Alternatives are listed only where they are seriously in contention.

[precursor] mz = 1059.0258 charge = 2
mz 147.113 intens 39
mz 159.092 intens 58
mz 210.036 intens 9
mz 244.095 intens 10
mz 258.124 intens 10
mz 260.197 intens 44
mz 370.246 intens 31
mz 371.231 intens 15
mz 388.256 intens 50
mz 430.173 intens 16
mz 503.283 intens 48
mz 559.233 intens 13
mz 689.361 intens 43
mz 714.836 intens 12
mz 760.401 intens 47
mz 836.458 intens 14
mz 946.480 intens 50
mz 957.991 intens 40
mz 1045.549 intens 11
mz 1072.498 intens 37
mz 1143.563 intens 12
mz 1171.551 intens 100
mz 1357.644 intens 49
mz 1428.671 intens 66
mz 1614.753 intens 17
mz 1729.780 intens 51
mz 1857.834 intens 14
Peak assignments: y1 = 147.113, y2 = 260.197, y3 = 388.256, y4 = 503.283, y5 = 689.361, y6 = 760.401, y7 = 946.480, y8 = 1045.549, y15^2+ = 957.991, b9 = 1072.498, b10 = 1171.551, b11 = 1357.644, b12 = 1428.671, b12^2+ = 714.836, b13 = 1614.753, b14 = 1729.780, b15 = 1857.834, y3-18 = 370.246, y3-17 = 371.231, a10 = 1143.563, int(DQ) = 244.095, int(WA) = 258.124, int(WDQ) = 430.173, int(WAWD) = 559.233, Imm-W = 159.092
What it could be:
1) SDEDRLQEVVWAWDQIK - 0.90
PTMs: none; Formula: C94H141N25O31; Calculated monoisotopic mass: 2116.0225 Da; Error: +6.9 ppm; Share of listed intensity explained: 98%; Backbone bonds with an ion: 9 of 16; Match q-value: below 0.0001; Protein match: Heat shock protein DnaJ domain protein (Pden_1874, A1B375); Taxon: Paracoccus denitrificans

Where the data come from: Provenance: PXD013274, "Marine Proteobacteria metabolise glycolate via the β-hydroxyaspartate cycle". The sample comes from Paracoccus denitrificans PD1222. Digestion was done with trypsin. The experiment used Q Exactive as its mass spectrometer.